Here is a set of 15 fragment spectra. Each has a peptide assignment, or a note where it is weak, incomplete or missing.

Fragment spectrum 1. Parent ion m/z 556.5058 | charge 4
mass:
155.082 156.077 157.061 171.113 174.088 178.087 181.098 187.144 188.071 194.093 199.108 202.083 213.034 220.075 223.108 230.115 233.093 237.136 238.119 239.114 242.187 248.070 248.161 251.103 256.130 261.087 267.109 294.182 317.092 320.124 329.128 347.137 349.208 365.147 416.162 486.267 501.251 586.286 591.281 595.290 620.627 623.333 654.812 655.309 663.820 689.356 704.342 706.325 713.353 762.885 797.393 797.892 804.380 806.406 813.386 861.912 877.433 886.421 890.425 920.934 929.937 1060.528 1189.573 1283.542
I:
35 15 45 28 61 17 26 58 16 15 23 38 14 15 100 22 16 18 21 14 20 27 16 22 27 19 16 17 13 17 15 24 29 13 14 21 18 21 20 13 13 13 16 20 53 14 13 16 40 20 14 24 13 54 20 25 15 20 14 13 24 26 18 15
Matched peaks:
248.161  y2 +TK
349.208  y3 +T
486.267  y4 +H
623.333  y5 +H
890.425  y7 +H(ox)N
1060.528  y9 +GL
1189.573  y10 +E
595.290  y10++
663.820  y11++ +H
713.353  y12++ +V
762.885  y13++ +V
806.406  y14++ +S
886.421  y15++ +C(cam)
591.281  y15+++
929.937  y16++ +S
202.083  b2 +NS
365.147  b3 +Y
586.286  y10-H2O++
654.812  y11-H2O++
655.309  y11-NH3++
797.393  y14-H2O++
797.892  y14-NH3++
920.934  y16-H2O++
347.137  b3-H2O
174.088  a2
171.113  GL internal
220.075  SC(cam)-CO internal
223.108  SY-CO internal
233.093  SY-H2O internal
237.136  VH internal
239.114  HT internal
248.070  SC(cam) internal
251.103  SY internal
267.109  HE internal
Interpretation: NSYSC(cam)SVVHEGLH(ox)NHHTTK [uncertain] or NSYSC(cam)SVVHEGLHNH(ox)HTTK [outside chance]
Observed mass: 2221.994 Da

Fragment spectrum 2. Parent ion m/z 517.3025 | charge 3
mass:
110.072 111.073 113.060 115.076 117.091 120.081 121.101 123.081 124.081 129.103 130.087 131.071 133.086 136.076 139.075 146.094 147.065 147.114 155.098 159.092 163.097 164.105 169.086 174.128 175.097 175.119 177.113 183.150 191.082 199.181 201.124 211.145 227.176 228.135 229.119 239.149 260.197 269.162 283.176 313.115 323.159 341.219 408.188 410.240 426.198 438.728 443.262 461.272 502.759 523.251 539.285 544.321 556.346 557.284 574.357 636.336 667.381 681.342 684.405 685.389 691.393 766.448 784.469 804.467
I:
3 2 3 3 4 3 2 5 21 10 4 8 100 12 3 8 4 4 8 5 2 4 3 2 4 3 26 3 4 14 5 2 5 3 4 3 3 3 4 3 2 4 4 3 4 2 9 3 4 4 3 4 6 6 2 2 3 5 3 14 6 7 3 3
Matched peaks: -
Interpretation: unidentified
Observed mass: 1548.886 Da

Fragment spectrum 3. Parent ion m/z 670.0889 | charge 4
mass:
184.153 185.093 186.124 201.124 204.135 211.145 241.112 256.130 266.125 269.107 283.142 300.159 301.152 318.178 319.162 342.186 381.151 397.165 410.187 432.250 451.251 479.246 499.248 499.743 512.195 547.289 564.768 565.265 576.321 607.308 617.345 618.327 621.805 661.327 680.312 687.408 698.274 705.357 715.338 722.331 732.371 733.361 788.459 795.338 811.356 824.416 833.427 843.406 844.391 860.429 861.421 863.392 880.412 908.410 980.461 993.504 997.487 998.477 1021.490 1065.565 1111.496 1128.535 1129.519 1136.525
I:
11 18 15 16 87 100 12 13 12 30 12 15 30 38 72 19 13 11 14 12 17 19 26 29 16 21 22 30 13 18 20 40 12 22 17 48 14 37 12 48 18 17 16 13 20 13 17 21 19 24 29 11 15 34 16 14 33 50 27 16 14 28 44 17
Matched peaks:
687.408  y6
788.459  y7 +T
1065.565  y9 +NY
833.427  y15++
300.159  b3 +GLE
824.416  y15-H2O++
Interpretation: GLEWIGEINPDSSTINYTPSLKDK [uncertain]
Observed mass: 2676.326 Da

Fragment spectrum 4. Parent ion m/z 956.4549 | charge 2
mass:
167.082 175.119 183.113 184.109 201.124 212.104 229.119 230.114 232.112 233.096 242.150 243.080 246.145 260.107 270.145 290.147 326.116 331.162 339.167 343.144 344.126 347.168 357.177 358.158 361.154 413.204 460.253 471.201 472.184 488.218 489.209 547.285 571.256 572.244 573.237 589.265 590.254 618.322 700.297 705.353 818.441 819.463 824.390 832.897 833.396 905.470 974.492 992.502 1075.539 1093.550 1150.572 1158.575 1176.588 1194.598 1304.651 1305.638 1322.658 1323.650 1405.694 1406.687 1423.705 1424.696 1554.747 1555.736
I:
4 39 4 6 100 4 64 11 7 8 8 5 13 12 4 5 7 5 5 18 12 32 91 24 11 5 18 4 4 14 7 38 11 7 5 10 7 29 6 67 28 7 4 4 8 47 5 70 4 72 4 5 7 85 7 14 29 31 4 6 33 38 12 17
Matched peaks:
175.119  y1 +R
290.147  y2 +D
347.168  y3 +G
460.253  y4 +L
547.285  y5 +S
618.322  y6 +A
705.353  y7 +S
818.441  y8 +L
905.470  y9 +S
992.502  y10 +S
1093.550  y11 +T
1194.598  y12 +T
1322.658  y13 +Q
1423.705  y14 +T
1554.747  y15 +M
229.119  b2 +DI
357.177  b3 +Q
488.218  b4 +M
589.265  b5 +T
974.492  y10-H2O
1075.539  y11-H2O
1176.588  y12-H2O
1304.651  y13-H2O
1305.638  y13-NH3
1405.694  y14-H2O
1406.687  y14-NH3
832.897  y16-H2O++
833.396  y16-NH3++
339.167  b3-H2O
571.256  b5-H2O
572.244  b5-NH3
700.297  b6-NH3
201.124  a2
212.104  TQ-H2O internal
230.114  TQ internal
232.112  QM-CO internal
233.096  MT internal
242.150  IQ internal
260.107  QM internal
331.162  TQT internal
343.144  QMT-H2O internal
361.154  QMT internal
489.209  QMTQ internal
1323.650  y13 isotope
1424.696  y14 isotope
Interpretation: DIQMTQTTSSLSASLGDR selected as M+1 [probable]
Mods: none; Explained intensity: 89%; Backbone bonds with an ion: 16 of 17; Observed mass: 1910.895 Da (M+1 peak)

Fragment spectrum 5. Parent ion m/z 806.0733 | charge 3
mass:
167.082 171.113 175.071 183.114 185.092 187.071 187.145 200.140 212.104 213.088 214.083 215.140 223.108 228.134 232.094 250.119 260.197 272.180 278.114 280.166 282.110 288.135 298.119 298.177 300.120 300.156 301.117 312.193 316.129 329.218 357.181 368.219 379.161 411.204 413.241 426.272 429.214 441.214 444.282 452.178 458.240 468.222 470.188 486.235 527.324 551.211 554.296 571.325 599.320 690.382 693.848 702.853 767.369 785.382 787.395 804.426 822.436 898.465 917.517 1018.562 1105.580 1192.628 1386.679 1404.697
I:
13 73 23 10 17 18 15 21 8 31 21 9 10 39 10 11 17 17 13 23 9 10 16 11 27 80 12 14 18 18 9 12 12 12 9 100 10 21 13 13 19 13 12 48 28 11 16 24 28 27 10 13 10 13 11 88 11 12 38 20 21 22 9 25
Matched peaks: -
Interpretation: unknown
Observed mass: 2415.198 Da

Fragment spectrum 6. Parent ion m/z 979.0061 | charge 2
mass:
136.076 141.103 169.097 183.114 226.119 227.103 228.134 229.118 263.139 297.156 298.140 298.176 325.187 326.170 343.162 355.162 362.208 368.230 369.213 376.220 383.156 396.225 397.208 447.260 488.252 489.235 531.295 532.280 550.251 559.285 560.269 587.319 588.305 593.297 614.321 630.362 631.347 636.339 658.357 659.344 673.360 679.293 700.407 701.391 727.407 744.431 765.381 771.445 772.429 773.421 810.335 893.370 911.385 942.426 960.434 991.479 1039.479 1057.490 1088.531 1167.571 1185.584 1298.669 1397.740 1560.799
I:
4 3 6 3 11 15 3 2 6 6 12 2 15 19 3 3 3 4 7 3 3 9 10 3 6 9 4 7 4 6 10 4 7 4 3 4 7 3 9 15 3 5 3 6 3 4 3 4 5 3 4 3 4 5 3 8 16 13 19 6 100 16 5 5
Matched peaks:
636.339  y5
765.381  y6 +E
991.479  y8 +PE
1088.531  y9 +P
1185.584  y10 +P
593.297  y10++
1298.669  y11 +L
1397.740  y12 +V
1560.799  y13 +Y
169.097  b2 +AP
298.140  b3 +Q(deam)
397.208  b4 +V
560.269  b5 +Y
659.344  b6 +V
772.429  b7 +L
1167.571  y10-H2O
141.103  a2
369.213  a4
532.280  a5
631.347  a6
744.431  a7
227.103  PQ(deam) internal
229.118  Q(deam)V internal
263.139  VY internal
326.170  PQ(deam)V internal
362.208  VYV internal
489.235  PQ(deam)VY internal
550.251  PPPEE internal
588.305  PQ(deam)VYV internal
679.293  PPPEEE internal
701.391  PQ(deam)VYVL internal
136.076  imm Y
Interpretation: APQ(deam)VYVLPPPEEEMTKK [uncertain] or APQVYVLPPPEEEMTKK selected as M+1 [uncertain]
Observed mass: 1955.998 Da

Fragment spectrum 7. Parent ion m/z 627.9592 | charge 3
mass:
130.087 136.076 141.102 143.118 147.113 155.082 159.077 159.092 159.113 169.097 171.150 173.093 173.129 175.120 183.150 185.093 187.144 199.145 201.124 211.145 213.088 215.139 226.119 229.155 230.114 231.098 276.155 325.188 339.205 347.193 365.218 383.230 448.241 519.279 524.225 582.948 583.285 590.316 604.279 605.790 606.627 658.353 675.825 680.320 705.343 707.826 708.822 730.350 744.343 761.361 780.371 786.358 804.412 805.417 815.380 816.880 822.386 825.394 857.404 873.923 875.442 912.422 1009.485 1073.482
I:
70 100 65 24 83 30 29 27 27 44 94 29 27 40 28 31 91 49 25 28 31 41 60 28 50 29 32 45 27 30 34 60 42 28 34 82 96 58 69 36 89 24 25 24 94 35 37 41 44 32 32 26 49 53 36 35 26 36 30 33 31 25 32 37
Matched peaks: -
Interpretation: none found
Observed mass: 1880.856 Da

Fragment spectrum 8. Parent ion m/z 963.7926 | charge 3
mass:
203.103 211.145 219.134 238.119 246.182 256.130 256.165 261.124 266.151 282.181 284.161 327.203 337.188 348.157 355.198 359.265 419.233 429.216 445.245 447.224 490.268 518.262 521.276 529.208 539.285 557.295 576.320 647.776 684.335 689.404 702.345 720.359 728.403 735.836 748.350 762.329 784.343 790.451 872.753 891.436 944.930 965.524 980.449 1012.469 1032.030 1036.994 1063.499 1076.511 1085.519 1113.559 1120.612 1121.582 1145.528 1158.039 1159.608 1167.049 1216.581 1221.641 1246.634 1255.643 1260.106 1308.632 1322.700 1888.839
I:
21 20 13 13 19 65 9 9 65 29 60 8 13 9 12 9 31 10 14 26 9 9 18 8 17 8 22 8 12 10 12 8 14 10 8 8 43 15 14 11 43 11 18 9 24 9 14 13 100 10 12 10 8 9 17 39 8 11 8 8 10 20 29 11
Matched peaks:
246.182  y2 +VK
359.265  y3 +L
576.320  y5 +GC(cam)
689.404  y6 +L
790.451  y7 +T
1120.612  y11
1322.700  y13 +TT
1888.839  y18
944.930  y18++
980.449  y19++ +A
1036.994  y20++ +L
1085.519  y21++ +P
1167.049  y22++ +Y
1216.581  y23++ +V
1260.106  y24++ +S
1308.632  y25++ +P
872.753  y25+++
203.103  b2 +TT
557.295  b6
720.359  b7 +Y
1076.511  y21-H2O++
1158.039  y22-H2O++
256.130  b3-H2O
539.285  b6-H2O
702.345  b7-H2O
211.145  PL internal
261.124  YP internal
266.151  PSV-H2O internal
282.181  PLA internal
284.161  PSV internal
355.198  APSV internal
445.245  YPLA internal
447.224  PSVY internal
Interpretation: TTAPSVYPLAPVC(cam)GDTTGSSVTLGC(cam)LVK with a calcium ion in place of two protons (+37.947 Da) (unlocalised) [probable]
Observed mass: 2888.356 Da

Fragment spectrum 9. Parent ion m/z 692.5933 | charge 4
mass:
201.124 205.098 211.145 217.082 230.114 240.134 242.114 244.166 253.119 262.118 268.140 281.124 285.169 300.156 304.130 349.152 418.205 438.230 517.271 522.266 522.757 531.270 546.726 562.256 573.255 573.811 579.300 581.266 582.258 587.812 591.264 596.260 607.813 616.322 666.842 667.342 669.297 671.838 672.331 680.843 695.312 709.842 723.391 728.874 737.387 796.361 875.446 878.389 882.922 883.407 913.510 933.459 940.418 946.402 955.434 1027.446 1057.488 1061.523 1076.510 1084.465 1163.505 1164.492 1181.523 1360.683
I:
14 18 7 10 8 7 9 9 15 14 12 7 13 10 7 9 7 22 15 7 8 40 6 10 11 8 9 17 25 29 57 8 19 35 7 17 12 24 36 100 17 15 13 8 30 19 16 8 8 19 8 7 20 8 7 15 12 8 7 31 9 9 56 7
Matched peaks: -
Interpretation: unassigned
Observed mass: 2766.344 Da

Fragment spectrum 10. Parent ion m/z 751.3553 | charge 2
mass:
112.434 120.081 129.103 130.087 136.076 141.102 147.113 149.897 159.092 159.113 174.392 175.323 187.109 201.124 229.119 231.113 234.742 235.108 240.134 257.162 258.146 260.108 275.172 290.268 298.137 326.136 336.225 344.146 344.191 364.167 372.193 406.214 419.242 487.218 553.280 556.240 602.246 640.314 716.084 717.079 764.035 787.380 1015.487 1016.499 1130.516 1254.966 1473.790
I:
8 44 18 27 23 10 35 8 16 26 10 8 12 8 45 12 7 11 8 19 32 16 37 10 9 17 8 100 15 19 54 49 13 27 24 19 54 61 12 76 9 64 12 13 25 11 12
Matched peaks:
147.113  y1 +K
275.172  y2 +Q
406.214  y3 +M
553.280  y4 +F
640.314  y5 +S
787.380  y6 +F
1015.487  y8 +DL
1130.516  y9 +D
372.193  b3 +(pyro)-EFL
487.218  b4 +D
602.246  b5 +D
129.103  y1-H2O
130.087  y1-NH3
257.162  y2-H2O
258.146  y2-NH3
231.113  a2
201.124  LD-CO internal
229.119  LD internal
235.108  FS internal
260.108  MQ internal
344.146  LDD internal
120.081  imm F
Interpretation: (pyro)-EFLDDLFSFMQK [favoured]
Observed mass: 1500.696 Da

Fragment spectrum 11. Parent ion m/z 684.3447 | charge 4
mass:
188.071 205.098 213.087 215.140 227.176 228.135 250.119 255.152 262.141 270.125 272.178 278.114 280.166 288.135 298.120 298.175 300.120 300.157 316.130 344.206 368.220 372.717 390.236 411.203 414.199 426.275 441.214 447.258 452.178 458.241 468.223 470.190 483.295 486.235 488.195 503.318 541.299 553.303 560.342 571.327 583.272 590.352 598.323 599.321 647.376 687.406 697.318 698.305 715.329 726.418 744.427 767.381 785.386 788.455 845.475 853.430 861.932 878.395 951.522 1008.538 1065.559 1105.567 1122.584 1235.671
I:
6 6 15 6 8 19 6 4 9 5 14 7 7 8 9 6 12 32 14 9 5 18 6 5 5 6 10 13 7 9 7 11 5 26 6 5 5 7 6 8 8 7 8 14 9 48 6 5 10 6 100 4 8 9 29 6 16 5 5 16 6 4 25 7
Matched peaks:
262.141  y2 +DK
447.258  y3 +K(cam)
560.342  y4 +L
647.376  y5 +S
744.427  y6 +P
372.717  y6++
845.475  y7 +T
1008.538  y8 +Y
1122.584  y9 +N
1235.671  y10 +I
861.932  y15++
300.157  b3 +GLE
486.235  b4 +W
599.321  b5 +I
785.386  b7 +GE
726.418  y6-H2O
468.223  b4-H2O
767.381  b7-H2O
458.241  a4
571.327  a5
213.087  PD internal
215.140  TI internal
228.135  IN internal
250.119  NY-CO internal
278.114  NY internal
280.166  PSL-H2O internal
288.135  EW-CO internal
298.120  EW-H2O internal
298.175  PSL internal
300.120  PDS internal
316.130  EW internal
414.199  GEIN internal
483.295  PSLK(cam) internal
598.323  PSLK(cam)D internal
Interpretation: GLEWIGEINPDSSTINYTPSLK(cam)DK [favoured]
Observed mass: 2733.350 Da

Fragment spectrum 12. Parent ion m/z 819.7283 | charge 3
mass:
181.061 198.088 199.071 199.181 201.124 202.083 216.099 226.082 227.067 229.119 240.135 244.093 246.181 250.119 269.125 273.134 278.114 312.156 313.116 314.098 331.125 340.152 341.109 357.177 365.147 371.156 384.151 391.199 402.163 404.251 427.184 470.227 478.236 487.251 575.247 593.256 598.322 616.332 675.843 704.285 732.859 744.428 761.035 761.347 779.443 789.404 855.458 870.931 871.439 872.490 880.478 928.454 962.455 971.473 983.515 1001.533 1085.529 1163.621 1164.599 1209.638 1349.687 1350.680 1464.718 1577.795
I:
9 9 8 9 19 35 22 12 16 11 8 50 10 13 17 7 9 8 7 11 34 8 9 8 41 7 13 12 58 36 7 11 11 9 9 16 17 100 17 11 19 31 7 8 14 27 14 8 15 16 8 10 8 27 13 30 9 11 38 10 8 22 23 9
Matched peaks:
246.181  y2 +VK
404.251  y4 +GT
616.332  y6 +PD
744.428  y7 +K
872.490  y8 +Q
1001.533  y9 +Q(deam)
1164.599  y10 +Y
1350.680  y11 +W
675.843  y11++
1464.718  y12 +N
732.859  y12++
1577.795  y13 +L
789.404  y13++
870.931  y14++ +Y
971.473  y16++ +SN
1085.529  y18++ +DI
402.163  b4
598.322  y6-H2O
855.458  y8-NH3
983.515  y9-H2O
962.455  y16-H2O++
269.125  b3-H2O
384.151  b4-H2O
198.088  SQ-H2O internal
201.124  IS internal
202.083  SN internal
216.099  SQ internal
229.119  DI internal
244.093  QD internal
250.119  NY-CO internal
278.114  NY internal
313.116  SQD-H2O internal
331.125  SQD internal
357.177  QDI internal
365.147  SNY internal
371.156  PDGT internal
391.199  NYL internal
470.227  PDGTV internal
871.439  y14++ isotope
Interpretation: ASQDISNYLNWYQ(deam)QKPDGTVK selected as M+1 [probable]
Mods: deamidation on Q13; Explained intensity: 78%; Backbone bonds with an ion: 14 of 20; Observed mass: 2456.163 Da (M+1 peak)

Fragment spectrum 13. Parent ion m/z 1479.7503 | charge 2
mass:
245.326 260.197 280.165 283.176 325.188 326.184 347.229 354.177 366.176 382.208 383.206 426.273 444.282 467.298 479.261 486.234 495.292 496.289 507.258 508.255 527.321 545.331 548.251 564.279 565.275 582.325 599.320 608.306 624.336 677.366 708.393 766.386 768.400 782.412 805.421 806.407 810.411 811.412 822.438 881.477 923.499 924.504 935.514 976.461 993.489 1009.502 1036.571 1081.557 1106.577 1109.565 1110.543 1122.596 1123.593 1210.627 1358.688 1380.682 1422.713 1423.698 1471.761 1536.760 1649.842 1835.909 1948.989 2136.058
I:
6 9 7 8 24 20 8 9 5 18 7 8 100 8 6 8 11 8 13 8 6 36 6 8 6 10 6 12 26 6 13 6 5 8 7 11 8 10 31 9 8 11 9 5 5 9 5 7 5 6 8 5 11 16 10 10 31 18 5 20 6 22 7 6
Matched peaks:
260.197  y2 +LK
347.229  y3 +S
444.282  y4 +P
545.331  y5 +T
708.393  y6 +Y
822.438  y7 +N
935.514  y8 +I
1036.571  y9 +T
1210.627  y11 +SS
1649.842  y15
1948.989  y18 +IGE
354.177  b4
1123.593  b10
1835.909  b17
426.273  y4-H2O
527.321  y5-H2O
508.255  b5-NH3
565.275  b6-NH3
677.366  b7-H2O
993.489  b9-NH3
326.184  a4
325.188  INP internal
383.206  PGK(carb)G internal
486.234  GLEW internal
496.289  PGK(carb)GL internal
Interpretation: QAPGK(carb)GLEWIGEINPDSSTINYTPSLK [probable]
Mods: carbamylation on K5; Precursor error: +3.0 ppm; Explained intensity: 51%; Backbone bonds with an ion: 14 of 26; Observed mass: 2957.486 Da

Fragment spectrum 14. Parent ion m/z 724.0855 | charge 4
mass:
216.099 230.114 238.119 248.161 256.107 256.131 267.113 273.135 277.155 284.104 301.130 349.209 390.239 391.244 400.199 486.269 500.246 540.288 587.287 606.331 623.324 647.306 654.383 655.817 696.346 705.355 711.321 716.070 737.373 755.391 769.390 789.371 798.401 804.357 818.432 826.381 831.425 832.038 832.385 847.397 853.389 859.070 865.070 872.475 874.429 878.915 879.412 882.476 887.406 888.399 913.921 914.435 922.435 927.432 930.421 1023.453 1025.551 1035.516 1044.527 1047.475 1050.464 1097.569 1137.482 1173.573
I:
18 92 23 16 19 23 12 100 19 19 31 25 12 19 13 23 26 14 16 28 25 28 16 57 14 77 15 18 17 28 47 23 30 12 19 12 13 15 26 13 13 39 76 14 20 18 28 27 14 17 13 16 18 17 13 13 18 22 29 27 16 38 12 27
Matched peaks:
248.161  y2 +TK
349.209  y3 +T
486.269  y4 +H
623.324  y5 +H
737.373  y6 +N
874.429  y7 +H
1044.527  y9 +GL
1173.573  y10 +E
587.287  y10++
655.817  y11++ +H
705.355  y12++ +V
798.401  y14++ +SV
301.130  b2 +NW
400.199  b3 +V
887.406  b7
1050.464  b8 +Y
1137.482  b9 +S
647.306  y11-NH3++
696.346  y12-H2O++
284.104  b2-NH3
273.135  a2
500.246  VERN(deam) internal
Interpretation: NWVERN(deam)SYSC(cam)SVVHEGLHNHHTTK selected as M+1 [probable]
Mods: deamidation on N6 and carbamidomethylation on C10; Explained intensity: 40%; Backbone bonds with an ion: 16 of 23; Observed mass: 2892.313 Da (M+1 peak)

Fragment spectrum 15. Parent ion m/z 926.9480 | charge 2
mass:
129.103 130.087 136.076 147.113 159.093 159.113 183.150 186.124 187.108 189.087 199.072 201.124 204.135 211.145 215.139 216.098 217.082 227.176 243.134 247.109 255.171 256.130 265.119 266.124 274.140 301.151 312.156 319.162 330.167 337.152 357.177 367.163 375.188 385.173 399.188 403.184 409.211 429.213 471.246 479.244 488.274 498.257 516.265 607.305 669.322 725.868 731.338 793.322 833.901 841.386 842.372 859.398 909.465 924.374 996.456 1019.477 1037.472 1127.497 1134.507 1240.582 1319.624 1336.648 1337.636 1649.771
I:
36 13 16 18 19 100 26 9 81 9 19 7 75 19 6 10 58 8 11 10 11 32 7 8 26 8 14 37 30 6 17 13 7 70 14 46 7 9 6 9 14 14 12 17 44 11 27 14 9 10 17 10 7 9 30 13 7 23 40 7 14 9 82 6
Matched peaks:
147.113  y1 +K
204.135  y2 +G
859.398  y7
996.456  y8 +H
1127.497  y9 +M
1240.582  y10 +I
1337.636  y11 +P
669.322  y11++
725.868  y12++ +L
833.901  y14++ +SE
187.108  b2 +SV
274.140  b3 +S
403.184  b4 +E
516.265  b5 +L
1649.771  b14
129.103  y1-H2O
130.087  y1-NH3
186.124  y2-H2O
301.151  y3-NH3
731.338  y6-NH3
841.386  y7-H2O
842.372  y7-NH3
1319.624  y11-H2O
256.130  b3-H2O
385.173  b4-H2O
498.257  b5-H2O
159.113  a2
375.188  a4
488.274  a5
183.150  LP-CO internal
189.087  SE-CO internal
199.072  SE-H2O internal
211.145  LP internal
215.139  EL-CO internal
217.082  SE internal
243.134  EL internal
312.156  SEL-H2O internal
330.167  SEL internal
479.244  PIMH internal
159.093  imm W
Interpretation: SVSELPIMHQ(-nh3)DW(ox)LNGK [favoured]
Observed mass: 1851.881 Da

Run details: Proteins were cut into peptides with trypsin. MS/MS on Q Exactive HF, fragmentation by HCD.